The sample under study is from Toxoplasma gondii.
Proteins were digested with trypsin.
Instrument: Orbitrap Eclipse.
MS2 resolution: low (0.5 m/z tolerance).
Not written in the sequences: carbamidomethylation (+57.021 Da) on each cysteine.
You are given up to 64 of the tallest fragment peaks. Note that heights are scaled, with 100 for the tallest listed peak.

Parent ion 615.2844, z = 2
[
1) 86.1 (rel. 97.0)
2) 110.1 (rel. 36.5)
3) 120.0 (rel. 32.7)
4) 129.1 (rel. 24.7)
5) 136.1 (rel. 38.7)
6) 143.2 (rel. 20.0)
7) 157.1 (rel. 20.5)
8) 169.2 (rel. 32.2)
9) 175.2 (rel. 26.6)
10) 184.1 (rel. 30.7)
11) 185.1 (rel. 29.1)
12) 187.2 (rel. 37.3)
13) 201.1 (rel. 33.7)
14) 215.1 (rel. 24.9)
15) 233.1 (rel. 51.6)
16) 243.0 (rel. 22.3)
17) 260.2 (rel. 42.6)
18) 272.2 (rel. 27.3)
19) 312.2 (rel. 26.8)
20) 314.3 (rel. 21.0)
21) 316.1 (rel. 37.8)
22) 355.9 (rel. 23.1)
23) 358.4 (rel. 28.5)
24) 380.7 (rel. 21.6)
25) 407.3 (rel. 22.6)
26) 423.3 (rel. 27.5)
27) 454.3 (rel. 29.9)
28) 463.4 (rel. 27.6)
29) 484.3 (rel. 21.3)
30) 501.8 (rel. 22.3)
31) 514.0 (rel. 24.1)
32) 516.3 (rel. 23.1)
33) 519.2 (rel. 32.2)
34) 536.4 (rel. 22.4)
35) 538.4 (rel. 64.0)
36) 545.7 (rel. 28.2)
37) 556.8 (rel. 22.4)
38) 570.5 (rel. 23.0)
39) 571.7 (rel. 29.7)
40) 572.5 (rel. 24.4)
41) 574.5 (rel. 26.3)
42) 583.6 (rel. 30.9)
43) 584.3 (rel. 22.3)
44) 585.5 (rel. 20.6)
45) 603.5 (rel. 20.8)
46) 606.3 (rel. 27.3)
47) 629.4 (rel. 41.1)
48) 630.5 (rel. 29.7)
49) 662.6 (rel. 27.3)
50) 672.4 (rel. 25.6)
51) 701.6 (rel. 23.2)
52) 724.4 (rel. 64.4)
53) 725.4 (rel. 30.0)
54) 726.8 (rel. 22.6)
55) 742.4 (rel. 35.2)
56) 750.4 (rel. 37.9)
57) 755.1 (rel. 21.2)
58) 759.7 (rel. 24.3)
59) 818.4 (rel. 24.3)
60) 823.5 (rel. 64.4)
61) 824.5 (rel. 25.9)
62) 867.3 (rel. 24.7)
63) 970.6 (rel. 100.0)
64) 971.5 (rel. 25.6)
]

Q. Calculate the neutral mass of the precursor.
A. 1228.554 Da, i.e. (m/z − 1.00728) × 2.

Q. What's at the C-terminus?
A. Arginine, written R.

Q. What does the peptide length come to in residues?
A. The peptide has 10 residues.

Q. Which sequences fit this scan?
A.
* VCFVGEDFTR (near certain)

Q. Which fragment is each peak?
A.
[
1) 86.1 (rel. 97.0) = unknown
2) 110.1 (rel. 36.5) = unknown
3) 120.0 (rel. 32.7) = imm F
4) 129.1 (rel. 24.7) = unknown
5) 136.1 (rel. 38.7) = unknown
6) 143.2 (rel. 20.0) = unknown
7) 157.1 (rel. 20.5) = unknown
8) 169.2 (rel. 32.2) = unknown
9) 175.2 (rel. 26.6) = y1
10) 184.1 (rel. 30.7) = unknown
11) 185.1 (rel. 29.1) = unknown
12) 187.2 (rel. 37.3) = unknown
13) 201.1 (rel. 33.7) = unknown
14) 215.1 (rel. 24.9) = unknown
15) 233.1 (rel. 51.6) = unknown
16) 243.0 (rel. 22.3) = unknown
17) 260.2 (rel. 42.6) = b2
18) 272.2 (rel. 27.3) = unknown
19) 312.2 (rel. 26.8) = unknown
20) 314.3 (rel. 21.0) = unknown
21) 316.1 (rel. 37.8) = unknown
22) 355.9 (rel. 23.1) = unknown
23) 358.4 (rel. 28.5) = unknown
24) 380.7 (rel. 21.6) = unknown
25) 407.3 (rel. 22.6) = b3
26) 423.3 (rel. 27.5) = y3
27) 454.3 (rel. 29.9) = unknown
28) 463.4 (rel. 27.6) = unknown
29) 484.3 (rel. 21.3) = unknown
30) 501.8 (rel. 22.3) = unknown
31) 514.0 (rel. 24.1) = unknown
32) 516.3 (rel. 23.1) = unknown
33) 519.2 (rel. 32.2) = unknown
34) 536.4 (rel. 22.4) = unknown
35) 538.4 (rel. 64.0) = y4
36) 545.7 (rel. 28.2) = unknown
37) 556.8 (rel. 22.4) = unknown
38) 570.5 (rel. 23.0) = unknown
39) 571.7 (rel. 29.7) = unknown
40) 572.5 (rel. 24.4) = unknown
41) 574.5 (rel. 26.3) = unknown
42) 583.6 (rel. 30.9) = unknown
43) 584.3 (rel. 22.3) = unknown
44) 585.5 (rel. 20.6) = unknown
45) 603.5 (rel. 20.8) = unknown
46) 606.3 (rel. 27.3) = prec-H2O^2
47) 629.4 (rel. 41.1) = unknown
48) 630.5 (rel. 29.7) = unknown
49) 662.6 (rel. 27.3) = unknown
50) 672.4 (rel. 25.6) = unknown
51) 701.6 (rel. 23.2) = unknown
52) 724.4 (rel. 64.4) = y6
53) 725.4 (rel. 30.0) = y6 iso1
54) 726.8 (rel. 22.6) = unknown
55) 742.4 (rel. 35.2) = unknown
56) 750.4 (rel. 37.9) = unknown
57) 755.1 (rel. 21.2) = unknown
58) 759.7 (rel. 24.3) = unknown
59) 818.4 (rel. 24.3) = unknown
60) 823.5 (rel. 64.4) = y7
61) 824.5 (rel. 25.9) = y7 iso1
62) 867.3 (rel. 24.7) = unknown
63) 970.6 (rel. 100.0) = y8
64) 971.5 (rel. 25.6) = y8 iso1
]

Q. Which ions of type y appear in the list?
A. y1, y3, y4, y6, y7 and y8.

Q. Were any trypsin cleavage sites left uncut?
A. There are none.

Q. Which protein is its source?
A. Ribosome biogenesis protein NSA2 homolog (TGME49_242800, A0A125YNA9), residues 153 to 162.